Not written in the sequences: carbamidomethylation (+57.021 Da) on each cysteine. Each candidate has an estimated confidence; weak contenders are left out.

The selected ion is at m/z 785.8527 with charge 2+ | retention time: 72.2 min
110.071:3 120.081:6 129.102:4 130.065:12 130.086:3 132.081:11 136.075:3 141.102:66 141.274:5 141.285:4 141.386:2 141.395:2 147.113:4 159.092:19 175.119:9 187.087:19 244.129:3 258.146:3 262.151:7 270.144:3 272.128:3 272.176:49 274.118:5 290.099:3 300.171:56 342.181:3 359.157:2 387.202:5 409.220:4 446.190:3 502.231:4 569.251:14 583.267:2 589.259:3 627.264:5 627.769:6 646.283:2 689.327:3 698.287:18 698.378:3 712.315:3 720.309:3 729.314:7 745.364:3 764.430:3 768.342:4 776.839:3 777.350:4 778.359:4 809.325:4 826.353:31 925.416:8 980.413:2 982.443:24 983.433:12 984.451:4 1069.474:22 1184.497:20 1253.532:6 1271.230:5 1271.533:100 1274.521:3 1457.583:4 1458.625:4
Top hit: LWSDSGVQECFSR
Certainty: 99%
Competing matches: none found
Molecular formula: C67H99N19O23S
Precursor error: +1.7 ppm
Intensity explained: 67%
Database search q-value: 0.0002
Protein match: Guanine nucleotide-binding protein G(O) subunit alpha (WBGene00113200, A0A8R1YGE6)
Protein positions: 131-143
Measured neutral mass: 1569.691 Da
Stretches of unproven order: none
Ions assigned:
110.071 3 n/a
120.081 6 immonium F
129.102 4 n/a
130.065 12 n/a
130.086 3 n/a
132.081 11 n/a
136.075 3 n/a
141.102 66 n/a
141.274 5 n/a
141.285 4 n/a
141.386 2 n/a
141.395 2 n/a
147.113 4 n/a
159.092 19 immonium W
175.119 9 y1
187.087 19 n/a
244.129 3 int. SGV
258.146 3 n/a
262.151 7 y2
270.144 3 n/a
272.128 3 n/a
272.176 49 a2
274.118 5 int. WS
290.099 3 int. SDS
300.171 56 b2
342.181 3 n/a
359.157 2 int. DSGV
387.202 5 b3
409.220 4 y3
446.190 3 n/a
502.231 4 b4
569.251 14 y4
583.267 2 n/a
589.259 3 b5
627.264 5 y11-H2O++
627.769 6 y11-H2O++ iso1
646.283 2 b6
689.327 3 n/a
698.287 18 y5
698.378 3 n/a
712.315 3 n/a
720.309 3 y12-H2O++
729.314 7 y12++
745.364 3 n/a
764.430 3 n/a
768.342 4 n/a
776.839 3 n/a
777.350 4 n/a
778.359 4 n/a
809.325 4 y6-NH3
826.353 31 y6
925.416 8 y7
980.413 2 n/a
982.443 24 y8
983.433 12 n/a
984.451 4 b9-H2O
1069.474 22 y9
1184.497 20 y10
1253.532 6 y11-H2O
1271.230 5 n/a
1271.533 100 y11
1274.521 3 n/a
1457.583 4 n/a
1458.625 4 n/a

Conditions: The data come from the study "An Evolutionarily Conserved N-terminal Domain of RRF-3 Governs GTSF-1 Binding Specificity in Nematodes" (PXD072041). The study covers Caenorhabditis briggsae and Pristionchus pacificus. Recorded for this sample: material: whole animals (gravid adults); genotype: wild type; treatment: IgG control (rabbit IgG); time: adult; extract: immunoprecipitation. The proteins were cleaved with trypsin. Instrument = Q Exactive Plus; fragmentation = HCD.